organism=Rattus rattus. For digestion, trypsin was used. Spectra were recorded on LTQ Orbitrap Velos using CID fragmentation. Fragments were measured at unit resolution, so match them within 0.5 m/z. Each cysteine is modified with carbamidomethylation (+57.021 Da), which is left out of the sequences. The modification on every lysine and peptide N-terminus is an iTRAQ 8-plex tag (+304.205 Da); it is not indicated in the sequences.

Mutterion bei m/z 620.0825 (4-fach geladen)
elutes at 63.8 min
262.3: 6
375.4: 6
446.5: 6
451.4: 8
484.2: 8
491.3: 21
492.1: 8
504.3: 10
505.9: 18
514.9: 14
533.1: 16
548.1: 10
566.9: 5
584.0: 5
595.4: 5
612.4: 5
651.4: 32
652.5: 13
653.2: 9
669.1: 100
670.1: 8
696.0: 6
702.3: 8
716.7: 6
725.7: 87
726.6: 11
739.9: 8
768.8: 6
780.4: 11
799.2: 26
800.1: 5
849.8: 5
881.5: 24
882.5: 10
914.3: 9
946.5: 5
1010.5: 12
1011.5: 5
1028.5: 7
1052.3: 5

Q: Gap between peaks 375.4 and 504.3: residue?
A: A gap of 128.9 fits glutamate (E), residue mass 129.0.

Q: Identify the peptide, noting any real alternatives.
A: KEDLELIM[Oxidation]TEM[Oxidation]EISR (near certain)

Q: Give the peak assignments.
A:
y2 262.3
y3 375.4
y4 504.3
y5 651.4
y6 780.4
y7 881.5
y8 1028.5
y8 2+ 514.9
b3 2+ 491.3
b4 2+ 548.1
b5 2+ 612.4
b6 2+ 669.1
b7 2+ 725.7
b8 2+ 799.2
b10 2+ 914.3
b12 2+ 1052.3
y8-H2O 1010.5
y8-H2O 2+ 505.9
y12-H2O 2+ 739.9
y5 iso1 652.5
y7 iso1 882.5
y8-H2O iso1 1011.5

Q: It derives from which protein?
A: Huntingtin interacting protein K (Hypk, A0ABK0LRE4, Rattus norvegicus), residues 92 to 106.

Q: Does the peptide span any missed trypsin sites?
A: 1 missed: after K1.

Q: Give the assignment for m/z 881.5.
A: m/z 881.5 = y7; the last 7 residues (TEMEISR), charge 1+.